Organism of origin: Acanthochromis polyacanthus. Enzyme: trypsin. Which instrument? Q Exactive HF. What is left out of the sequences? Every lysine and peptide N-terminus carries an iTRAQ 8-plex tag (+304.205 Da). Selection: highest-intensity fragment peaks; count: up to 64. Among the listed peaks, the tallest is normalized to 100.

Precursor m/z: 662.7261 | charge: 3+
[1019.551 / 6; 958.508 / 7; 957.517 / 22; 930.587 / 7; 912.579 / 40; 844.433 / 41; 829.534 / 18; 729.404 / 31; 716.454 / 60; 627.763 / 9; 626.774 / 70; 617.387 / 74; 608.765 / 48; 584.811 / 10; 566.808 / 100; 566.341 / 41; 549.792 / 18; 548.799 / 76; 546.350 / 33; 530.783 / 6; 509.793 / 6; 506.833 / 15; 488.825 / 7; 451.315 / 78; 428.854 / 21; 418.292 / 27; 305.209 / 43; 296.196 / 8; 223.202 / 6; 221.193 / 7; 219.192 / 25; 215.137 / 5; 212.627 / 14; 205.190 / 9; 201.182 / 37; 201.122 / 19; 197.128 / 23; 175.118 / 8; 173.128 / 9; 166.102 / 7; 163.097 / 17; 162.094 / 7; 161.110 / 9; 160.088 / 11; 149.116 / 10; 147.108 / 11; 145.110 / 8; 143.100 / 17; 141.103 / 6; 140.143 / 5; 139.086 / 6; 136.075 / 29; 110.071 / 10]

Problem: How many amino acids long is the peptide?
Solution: 12 residues long.

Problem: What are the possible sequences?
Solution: IQAVITVLDYDK
ID confidence: almost certain, 99%
Alternative assignments: none in contention

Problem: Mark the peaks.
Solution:
451.315  y1
566.341  y2
729.404  y3
844.433  y4
957.517  y5
418.292  b1
546.350  b2
617.387  b3
716.454  b4
829.534  b5
930.587  b6
912.579  b6-H2O
173.128  internal-TV-CO
197.128  internal-IT-H2O
201.122  internal-TV
215.137  internal-IT
136.075  imm Y
305.209  intact tag